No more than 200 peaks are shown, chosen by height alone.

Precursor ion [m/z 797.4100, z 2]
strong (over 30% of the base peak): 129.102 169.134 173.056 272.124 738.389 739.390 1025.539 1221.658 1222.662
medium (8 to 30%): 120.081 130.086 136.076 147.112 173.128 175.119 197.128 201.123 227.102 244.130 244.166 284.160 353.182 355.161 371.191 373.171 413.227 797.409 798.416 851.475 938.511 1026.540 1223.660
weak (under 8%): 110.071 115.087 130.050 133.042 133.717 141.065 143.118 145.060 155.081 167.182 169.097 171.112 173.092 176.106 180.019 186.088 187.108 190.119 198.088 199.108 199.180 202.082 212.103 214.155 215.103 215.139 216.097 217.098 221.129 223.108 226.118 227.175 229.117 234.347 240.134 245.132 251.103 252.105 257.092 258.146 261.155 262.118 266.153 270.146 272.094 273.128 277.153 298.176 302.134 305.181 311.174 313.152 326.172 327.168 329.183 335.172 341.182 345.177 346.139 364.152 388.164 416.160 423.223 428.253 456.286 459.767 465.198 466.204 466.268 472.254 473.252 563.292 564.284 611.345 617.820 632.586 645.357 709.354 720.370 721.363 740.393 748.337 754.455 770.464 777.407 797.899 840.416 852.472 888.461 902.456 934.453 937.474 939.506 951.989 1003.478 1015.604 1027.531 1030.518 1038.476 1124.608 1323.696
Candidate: [Carbamyl]-EVTPVSSIPVETHR [90%]
Modifications: carbamylation on the N-terminus
Formula: C68H112N20O24
Backbone bonds with an ion: 10 of 13
From protein: Endoplasmic reticulum transmembrane helix translocase (ATP13A1, Q9HD20)
Protein positions: 556-569
Measured neutral mass: 1592.805 Da
Peak assignments: 110.07 -> immonium H | 145.06 -> a1 | 169.10 -> int VS-H2O | 169.13 -> int PV-CO | 171.11 -> int TP-CO | 173.06 -> b1 | 173.13 -> int VT-CO | 175.12 -> y1 | 187.11 -> int VS | 197.13 -> int PV | 199.11 -> int TP | 201.12 -> int VT | 229.12 -> int VE | 244.13 -> a2 | 245.13 -> a2 13C | 272.12 -> b2 | 273.13 -> b2 13C | 284.16 -> int PVS | 298.18 -> int VTP | 326.17 -> int PVE | 345.18 -> a3 | 355.16 -> b3-H2O | 371.19 -> int PVSS | 373.17 -> b3 | 413.23 -> y3 | 721.36 -> y6-NH3 | 738.39 -> y6 | 739.39 -> y6 13C | 740.39 -> y6 13C2 | 851.48 -> y7 | 852.47 -> y7 13C | 938.51 -> y8 | 939.51 -> y8 13C | 1025.54 -> y9 | 1026.54 -> y9 13C | 1124.61 -> y10 | 1221.66 -> y11 | 1222.66 -> y11 13C | 1223.66 -> y11 13C2

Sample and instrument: The sample analysed here came from Homo sapiens. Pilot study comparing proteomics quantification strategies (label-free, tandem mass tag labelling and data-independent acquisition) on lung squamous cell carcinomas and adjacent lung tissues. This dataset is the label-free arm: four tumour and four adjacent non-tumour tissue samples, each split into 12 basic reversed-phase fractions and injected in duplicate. enzyme=trypsin. The experiment used HCD for fragmentation.